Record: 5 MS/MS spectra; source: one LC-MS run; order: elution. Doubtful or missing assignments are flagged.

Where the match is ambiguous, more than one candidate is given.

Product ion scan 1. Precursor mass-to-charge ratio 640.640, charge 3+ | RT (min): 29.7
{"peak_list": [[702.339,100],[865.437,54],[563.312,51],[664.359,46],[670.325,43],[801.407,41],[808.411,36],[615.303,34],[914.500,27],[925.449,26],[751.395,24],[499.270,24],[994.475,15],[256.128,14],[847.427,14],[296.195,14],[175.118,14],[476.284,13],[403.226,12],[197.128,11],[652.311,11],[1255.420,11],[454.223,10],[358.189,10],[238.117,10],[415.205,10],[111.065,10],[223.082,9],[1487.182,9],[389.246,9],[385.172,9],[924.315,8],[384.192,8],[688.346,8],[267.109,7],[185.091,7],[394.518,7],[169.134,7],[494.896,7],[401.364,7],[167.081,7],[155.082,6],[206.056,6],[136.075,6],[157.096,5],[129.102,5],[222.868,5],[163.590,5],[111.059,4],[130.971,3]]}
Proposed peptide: GNSRPGTPSAEGGSTSSTLR picked at isotope +1
Estimated probability: 0.90
PTMs: none
Monoisotopic mass: 1917.9140 Da
Matched intensity: 53%
Bond coverage: 12 of 19
Assigned peaks:
- 865.437: y9+
- 563.312: y5+
- 664.359: y6+
- 670.325: b7+
- 808.411: y8+
- 925.449: b10+
- 751.395: y7+
- 994.475: y10+
- 256.128: internal PGT
- 847.427: y9-H2O+
- 175.118: y1+
- 476.284: y4+
- 652.311: b7-H2O+
- 454.223: b10-H2O++
- 238.117: internal PGT-H2O
- 415.205: b4+
- 389.246: y3+
- 385.172: internal PSAE
- 384.192: b8++
- 185.091: internal PS
- 167.081: internal PS-H2O
- 155.082: internal PG
- 157.096: internal PS-CO

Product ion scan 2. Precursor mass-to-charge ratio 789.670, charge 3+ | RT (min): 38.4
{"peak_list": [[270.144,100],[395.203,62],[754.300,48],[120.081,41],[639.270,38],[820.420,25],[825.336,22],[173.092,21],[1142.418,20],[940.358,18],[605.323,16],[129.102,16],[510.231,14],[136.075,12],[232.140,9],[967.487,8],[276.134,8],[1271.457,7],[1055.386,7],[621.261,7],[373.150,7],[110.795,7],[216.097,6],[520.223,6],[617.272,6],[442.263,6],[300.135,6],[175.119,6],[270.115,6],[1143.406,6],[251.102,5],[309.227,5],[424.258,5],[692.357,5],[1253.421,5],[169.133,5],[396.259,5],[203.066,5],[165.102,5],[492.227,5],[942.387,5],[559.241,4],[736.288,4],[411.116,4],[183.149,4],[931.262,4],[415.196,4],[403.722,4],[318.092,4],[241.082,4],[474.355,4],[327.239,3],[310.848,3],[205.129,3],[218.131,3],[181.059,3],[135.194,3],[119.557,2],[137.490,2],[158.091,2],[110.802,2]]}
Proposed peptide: KVVDYSQFQESDDADEDYGR picked at isotope +1
Estimated probability: 0.85
PTMs: none
Monoisotopic mass: 2364.9982 Da
Matched intensity: 61%
Bond coverage: 17 of 19
Assigned peaks:
- 395.203: y3+
- 754.300: y6+
- 120.081: imm. F
- 639.270: y5+
- 820.420: b7+
- 825.336: y7+
- 1142.418: y10+
- 940.358: y8+
- 605.323: b5+
- 510.231: y4+
- 136.075: imm. Y
- 232.140: y2+
- 967.487: b8+
- 276.134: internal QF
- 1271.457: y11+
- 1055.386: y9+
- 621.261: y5-H2O+
- 216.097: internal SQ
- 442.263: b4+
- 175.119: y1+
- 251.102: internal YS
- 309.227: b3-H2O+
- 424.258: b4-H2O+
- 692.357: b6+
- 203.066: internal SD
- 736.288: y6-H2O+
- 318.092: internal SDD
- 327.239: b3+
- 158.091: y1-NH3+

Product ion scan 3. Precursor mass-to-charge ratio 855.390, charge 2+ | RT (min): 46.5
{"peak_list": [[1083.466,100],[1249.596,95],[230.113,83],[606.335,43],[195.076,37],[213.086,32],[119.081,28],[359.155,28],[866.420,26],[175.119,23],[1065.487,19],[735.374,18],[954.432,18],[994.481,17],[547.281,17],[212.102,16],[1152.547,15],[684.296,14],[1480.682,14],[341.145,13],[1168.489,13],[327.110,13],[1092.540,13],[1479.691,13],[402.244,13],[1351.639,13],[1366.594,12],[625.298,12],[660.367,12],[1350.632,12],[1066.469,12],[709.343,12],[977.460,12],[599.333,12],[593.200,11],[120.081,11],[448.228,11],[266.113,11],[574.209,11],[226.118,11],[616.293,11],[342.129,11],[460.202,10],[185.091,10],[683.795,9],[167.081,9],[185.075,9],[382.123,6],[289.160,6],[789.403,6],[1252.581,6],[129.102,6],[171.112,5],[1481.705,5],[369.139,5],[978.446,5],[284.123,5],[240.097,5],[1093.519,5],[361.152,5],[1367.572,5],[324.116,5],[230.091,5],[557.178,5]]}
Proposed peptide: TQETPSAQMEGFLNR picked at isotope +1
Estimated probability: 0.90
PTMs: none
Monoisotopic mass: 1707.7886 Da
Matched intensity: 54%
Bond coverage: 11 of 14
Assigned peaks:
- 1249.596: y11+
- 230.113: b2+
- 606.335: y5+
- 213.086: b2-NH3+
- 359.155: b3+
- 866.420: y7+
- 175.119: y1+
- 735.374: y6+
- 994.481: y8+
- 212.102: b2-H2O+
- 1152.547: y10+
- 1480.682: y13+ iso1
- 341.145: b3-H2O+
- 1479.691: y13+
- 402.244: y3+
- 1351.639: y12+ iso1
- 625.298: y11++
- 1350.632: y12+
- 977.460: y8-NH3+
- 120.081: imm. F
- 616.293: y11-H2O++
- 342.129: b3-NH3+
- 460.202: b4+
- 185.091: internal PS
- 167.081: internal PS-H2O
- 289.160: y2+

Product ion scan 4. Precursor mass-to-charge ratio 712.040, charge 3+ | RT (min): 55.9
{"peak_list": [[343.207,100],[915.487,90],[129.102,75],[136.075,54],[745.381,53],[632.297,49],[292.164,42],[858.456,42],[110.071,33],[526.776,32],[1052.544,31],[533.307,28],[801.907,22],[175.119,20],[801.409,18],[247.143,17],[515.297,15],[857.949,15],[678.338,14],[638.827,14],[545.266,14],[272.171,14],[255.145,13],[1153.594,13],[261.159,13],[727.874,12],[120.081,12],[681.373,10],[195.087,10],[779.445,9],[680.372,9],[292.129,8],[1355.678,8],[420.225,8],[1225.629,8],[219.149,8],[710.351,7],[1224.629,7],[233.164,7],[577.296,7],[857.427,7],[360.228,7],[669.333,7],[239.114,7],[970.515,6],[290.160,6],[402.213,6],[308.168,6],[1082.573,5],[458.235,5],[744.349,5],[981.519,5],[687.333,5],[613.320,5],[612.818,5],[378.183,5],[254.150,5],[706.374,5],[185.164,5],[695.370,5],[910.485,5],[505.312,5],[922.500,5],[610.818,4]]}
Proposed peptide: GAYKIFVMATHGLLSSDAPR
Estimated probability: 0.99
PTMs: none
Monoisotopic mass: 2133.1041 Da
Matched intensity: 83%
Bond coverage: 17 of 19
Assigned peaks:
- 343.207: y3+
- 915.487: y9+
- 136.075: imm. Y
- 745.381: y7+
- 632.297: y6+
- 292.164: internal YK
- 110.071: imm. H
- 526.776: y10++
- 1052.544: y10+
- 533.307: b5+
- 801.907: y15++ iso1
- 175.119: y1+
- 801.409: y15++
- 247.143: internal FV
- 515.297: b5-H2O+
- 857.949: y16++
- 678.338: y13++
- 638.827: b12++
- 545.266: y5+
- 272.171: y2+
- 255.145: y2-NH3+
- 1153.594: y11+
- 261.159: internal IF
- 727.874: y14++
- 120.081: imm. F
- 195.087: internal HG
- 779.445: b7+
- 680.372: b6+
- 292.129: b3+
- 1355.678: y13+
- 420.225: b4+
- 1225.629: y12+ iso1
- 219.149: internal FV-CO
- 1224.629: y12+
- 233.164: internal IF-CO
- 577.296: y11++
- 360.228: internal IFV
- 669.333: y13-H2O++
- 239.114: internal TH
- 402.213: b4-H2O+
- 308.168: internal HGL
- 1082.573: b10+
- 458.235: y4+
- 981.519: b9+
- 613.320: y12++ iso1
- 612.818: y12++
- 378.183: internal FVM
- 695.370: b13++
- 910.485: b8+
- 505.312: a5+

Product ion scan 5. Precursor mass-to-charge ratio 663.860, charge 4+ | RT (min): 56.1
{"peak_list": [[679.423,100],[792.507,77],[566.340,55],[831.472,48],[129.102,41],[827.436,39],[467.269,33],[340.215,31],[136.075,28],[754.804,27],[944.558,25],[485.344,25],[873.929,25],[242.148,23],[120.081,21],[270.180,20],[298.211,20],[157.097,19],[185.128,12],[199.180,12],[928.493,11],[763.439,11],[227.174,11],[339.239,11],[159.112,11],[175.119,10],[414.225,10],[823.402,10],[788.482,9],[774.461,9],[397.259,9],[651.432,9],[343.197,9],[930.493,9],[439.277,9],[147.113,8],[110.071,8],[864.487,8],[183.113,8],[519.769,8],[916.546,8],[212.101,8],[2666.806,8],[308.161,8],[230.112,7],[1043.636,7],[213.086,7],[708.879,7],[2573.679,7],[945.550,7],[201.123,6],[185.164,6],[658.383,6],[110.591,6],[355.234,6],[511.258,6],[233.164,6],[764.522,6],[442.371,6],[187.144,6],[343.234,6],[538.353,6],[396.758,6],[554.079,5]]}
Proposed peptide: RPNVVLLLTDDQDEVLGGMTPLKK picked at isotope +1
Estimated probability: 0.75
Runners-up: RPNVVLLLTDDQ[+0.9840]DEVLGGMTPLKK (prob. 0.15)
Deamidation and a 13C precursor both add about 1 Da.
Assigned peaks (first sequence):
- 679.423: b6+
- 792.507: b7+
- 566.340: b5+
- 831.472: y8+
- 129.102: y1-H2O+
- 467.269: b4+
- 340.215: b6++
- 944.558: y9+
- 485.344: y4+
- 873.929: y16++
- 270.180: internal VLG
- 199.180: internal LL-CO
- 227.174: internal LL
- 339.239: internal PLK
- 823.402: y15++
- 774.461: y7+
- 397.259: b7++ iso1
- 651.432: a6+
- 930.493: b17-H2O++
- 439.277: a4+
- 147.113: y1+
- 212.101: internal PN
- 1043.636: y10+
- 396.758: b7++

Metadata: Organism: Homo sapiens. Protein digestion was performed with trypsin. Fragmentation was done with HCD.